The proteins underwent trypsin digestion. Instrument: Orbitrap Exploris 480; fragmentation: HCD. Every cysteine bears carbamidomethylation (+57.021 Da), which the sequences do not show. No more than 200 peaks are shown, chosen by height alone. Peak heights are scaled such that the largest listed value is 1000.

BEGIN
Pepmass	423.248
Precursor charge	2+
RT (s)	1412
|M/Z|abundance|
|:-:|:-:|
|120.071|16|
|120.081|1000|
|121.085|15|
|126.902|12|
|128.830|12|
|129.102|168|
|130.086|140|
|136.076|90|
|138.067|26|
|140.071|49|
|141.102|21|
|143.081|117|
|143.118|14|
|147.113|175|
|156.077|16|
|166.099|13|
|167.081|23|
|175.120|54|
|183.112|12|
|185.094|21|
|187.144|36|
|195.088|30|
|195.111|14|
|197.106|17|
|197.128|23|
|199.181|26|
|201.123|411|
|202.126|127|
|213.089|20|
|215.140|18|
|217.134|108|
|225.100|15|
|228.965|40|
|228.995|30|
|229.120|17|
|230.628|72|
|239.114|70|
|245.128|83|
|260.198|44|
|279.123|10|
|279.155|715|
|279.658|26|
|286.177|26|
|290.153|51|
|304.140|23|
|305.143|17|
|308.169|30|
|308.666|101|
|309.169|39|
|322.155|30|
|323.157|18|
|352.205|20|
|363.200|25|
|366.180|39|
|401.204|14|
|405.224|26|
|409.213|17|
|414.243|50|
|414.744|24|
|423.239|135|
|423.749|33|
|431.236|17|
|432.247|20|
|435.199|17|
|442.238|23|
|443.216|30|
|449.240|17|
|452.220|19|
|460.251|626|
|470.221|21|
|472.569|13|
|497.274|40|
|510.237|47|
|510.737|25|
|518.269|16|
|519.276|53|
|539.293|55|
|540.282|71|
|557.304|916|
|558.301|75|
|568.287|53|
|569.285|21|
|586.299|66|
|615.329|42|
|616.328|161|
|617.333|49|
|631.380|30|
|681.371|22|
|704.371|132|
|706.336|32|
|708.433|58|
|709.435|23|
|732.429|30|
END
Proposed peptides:
1. HTLAYLK: high, 90%
Mods: none; Elemental formula: C40H64N10O10; Calculated mass: 844.4807 Da; Bond coverage: 4 of 6; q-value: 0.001
Marked peaks: 147.113 [y1 +K]; 260.198 [y2 +L]; 708.433 [y6]; 239.114 [b2 +HT]; 586.299 [b5 +LAY]; 129.102 [y1-H2O]; 130.086 [y1-NH3]; 405.224 [b4-H2O]; 568.287 [b5-H2O]; 681.371 [b6-H2O]; 558.301 [a5]; 414.243 [parent-H2O^2]; 136.076 [Imm-Y]; 414.744 [parent-H2O^2 M+1]; 569.285 [b5-H2O M+1]; 709.435 [y6 M+1]